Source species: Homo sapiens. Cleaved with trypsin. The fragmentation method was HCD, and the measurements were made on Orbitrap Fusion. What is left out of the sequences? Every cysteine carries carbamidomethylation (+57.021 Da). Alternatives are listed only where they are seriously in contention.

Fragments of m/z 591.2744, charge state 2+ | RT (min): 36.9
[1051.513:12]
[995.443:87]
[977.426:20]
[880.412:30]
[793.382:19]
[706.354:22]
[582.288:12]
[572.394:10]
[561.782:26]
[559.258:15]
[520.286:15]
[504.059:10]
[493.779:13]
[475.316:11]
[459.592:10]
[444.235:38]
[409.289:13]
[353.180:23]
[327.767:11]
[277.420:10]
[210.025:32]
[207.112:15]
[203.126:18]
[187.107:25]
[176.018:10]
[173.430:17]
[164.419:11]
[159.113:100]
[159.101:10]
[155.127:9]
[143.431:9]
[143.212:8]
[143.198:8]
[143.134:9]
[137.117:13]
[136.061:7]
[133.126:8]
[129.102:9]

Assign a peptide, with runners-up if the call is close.
* SVDSSGETTYK(+8): secure

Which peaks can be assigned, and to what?
137.12 = y1-H2O; 155.13 = y1; 159.11 = a2; 187.11 = b2; 520.29 = y4; 706.35 = y6; 793.38 = y7; 880.41 = y8; 977.43 = y9-H2O; 995.44 = y9

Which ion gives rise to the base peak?
Peak at m/z 159.113, assigned a2: the first 2 residues (SV), charge 1+, minus CO.

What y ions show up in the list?
y1, y4, y6, y7, y8 and y9.

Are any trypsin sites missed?
No site was missed.

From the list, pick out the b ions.
b2.